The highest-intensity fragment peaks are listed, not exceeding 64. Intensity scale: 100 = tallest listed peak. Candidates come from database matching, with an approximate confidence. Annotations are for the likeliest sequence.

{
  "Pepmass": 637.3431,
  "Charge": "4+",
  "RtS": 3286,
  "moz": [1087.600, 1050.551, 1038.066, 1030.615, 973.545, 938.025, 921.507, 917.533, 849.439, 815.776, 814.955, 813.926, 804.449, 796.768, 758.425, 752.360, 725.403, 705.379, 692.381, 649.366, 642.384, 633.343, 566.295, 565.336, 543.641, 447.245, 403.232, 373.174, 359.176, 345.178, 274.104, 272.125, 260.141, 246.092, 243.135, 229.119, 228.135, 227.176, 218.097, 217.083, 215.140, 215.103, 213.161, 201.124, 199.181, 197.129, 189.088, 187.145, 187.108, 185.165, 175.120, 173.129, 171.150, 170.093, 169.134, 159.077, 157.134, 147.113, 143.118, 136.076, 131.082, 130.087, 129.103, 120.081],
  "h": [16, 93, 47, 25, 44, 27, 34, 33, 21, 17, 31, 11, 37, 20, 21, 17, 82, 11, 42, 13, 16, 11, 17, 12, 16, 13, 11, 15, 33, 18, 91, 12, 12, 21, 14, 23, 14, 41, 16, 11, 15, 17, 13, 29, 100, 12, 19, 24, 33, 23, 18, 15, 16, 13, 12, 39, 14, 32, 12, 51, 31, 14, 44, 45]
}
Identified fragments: 147.113 -> y1, 938.025 -> y16++, 973.545 -> y17++, 649.366 -> y17+++, 1038.066 -> y18++, 692.381 -> y18+++, 1087.600 -> y19++, 725.403 -> y19+++, 758.425 -> y20+++, 796.768 -> y21+++, 815.776 -> y22+++, 159.077 -> b2, 274.104 -> b3, 373.174 -> b4, 129.103 -> y1-H2O, 130.087 -> y1-NH3, 131.082 -> a2, 345.178 -> a4, 272.125 -> internal GDV, 136.076 -> immonium Y
Assignment: TGDVVEASIRPPLEGDKYYPLVK
Reliability: 90%
Runners-up: nothing close
Modified residues: none; Monoisotopic mass: 2545.3428 Da; Mass error: +0.2 ppm; Explained intensity: 40%; Backbone bonds with an ion: 8 of 22; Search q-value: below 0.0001; Precursor neutral mass: 2545.343 Da

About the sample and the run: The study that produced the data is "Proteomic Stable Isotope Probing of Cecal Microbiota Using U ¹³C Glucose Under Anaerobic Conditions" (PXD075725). Conditions of this sample: organism: mouse cecal microbiota; treatment: 100% U-13C glucose labelling; medium: deoxygenated M9 medium with 0.3 g/L sodium thioglycolate; setting: anaerobic incubation. Proteolytic enzyme: trypsin. The mass spectrometer used was Orbitrap Fusion Lumos, with HCD as the fragmentation method.